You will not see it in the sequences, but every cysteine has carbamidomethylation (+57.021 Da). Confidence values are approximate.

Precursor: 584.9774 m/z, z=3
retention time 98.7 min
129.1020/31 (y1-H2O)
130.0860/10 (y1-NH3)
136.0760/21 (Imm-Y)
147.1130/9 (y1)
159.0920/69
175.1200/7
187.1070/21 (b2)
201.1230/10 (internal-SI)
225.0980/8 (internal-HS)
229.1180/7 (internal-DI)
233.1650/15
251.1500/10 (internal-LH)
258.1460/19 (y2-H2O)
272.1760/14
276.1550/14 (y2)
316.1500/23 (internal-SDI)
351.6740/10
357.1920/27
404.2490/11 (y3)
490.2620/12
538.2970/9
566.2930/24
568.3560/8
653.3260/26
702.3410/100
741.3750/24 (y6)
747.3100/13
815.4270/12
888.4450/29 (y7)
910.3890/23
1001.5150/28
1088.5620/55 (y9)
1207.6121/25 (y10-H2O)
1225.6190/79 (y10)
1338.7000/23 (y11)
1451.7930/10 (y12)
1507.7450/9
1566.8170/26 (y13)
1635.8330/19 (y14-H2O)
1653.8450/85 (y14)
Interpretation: VSDILHSIFSSYKEK (prob. 99%)
Monoisotopic mass: 1751.9094 Da
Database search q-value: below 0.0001
Protein match: Importin 5 (Ipo5, A0ABK0LAL4)
Observed mass: 1751.910 Da

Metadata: The specimen is from Rattus norvegicus. Protease used: trypsin. Measured on Q Exactive.